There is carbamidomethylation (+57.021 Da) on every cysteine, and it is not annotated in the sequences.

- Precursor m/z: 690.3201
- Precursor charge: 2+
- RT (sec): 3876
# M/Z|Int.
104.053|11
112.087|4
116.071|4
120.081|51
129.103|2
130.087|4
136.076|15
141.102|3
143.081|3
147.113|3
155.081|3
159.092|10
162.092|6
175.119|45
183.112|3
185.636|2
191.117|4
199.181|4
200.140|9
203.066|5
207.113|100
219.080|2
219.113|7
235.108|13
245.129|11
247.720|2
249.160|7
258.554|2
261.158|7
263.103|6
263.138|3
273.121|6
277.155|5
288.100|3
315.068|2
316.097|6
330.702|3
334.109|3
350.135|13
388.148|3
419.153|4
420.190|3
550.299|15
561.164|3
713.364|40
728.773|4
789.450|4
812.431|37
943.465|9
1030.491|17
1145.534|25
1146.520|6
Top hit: SFDSMVYLFDR [99%]
PTMs: none
Elemental formula: C63H90N14O19S
Mass error: +2.1 ppm
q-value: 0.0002
Protein match: Uncharacterized protein (TPE_2547, S6A962)
Order not fixed by the main ion series: S1-F2, L8-D10
Fragment assignments:
ion	m/z
M immonium	104.05
R-NH3 immonium	112.09
F immonium	120.08
Y immonium	136.08
y1+	175.12
int(DS)	203.07
a2+	207.11
int(SM)	219.08
b2+	235.11
int(YL-CO)	249.16
int(LF)	261.16
int(FD)	263.10
int(VY)	263.14
y2-NH3+	273.12
int(YL)	277.16
int(DSM-H2O)	316.10
int(DSM)	334.11
b3+	350.14
b4-H2O+	419.15
y3-NH3+	420.19
y4+	550.30
y5+	713.36
y6+	812.43
y7+	943.47
y9+	1145.53

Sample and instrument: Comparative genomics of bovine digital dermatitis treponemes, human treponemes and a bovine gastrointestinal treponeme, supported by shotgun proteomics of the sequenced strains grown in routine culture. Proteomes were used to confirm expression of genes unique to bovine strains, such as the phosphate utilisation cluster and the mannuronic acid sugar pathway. Sample conditions: organism: Treponema pedis; material: cell pellet. Cleaved with trypsin. Instrument = Q Exactive.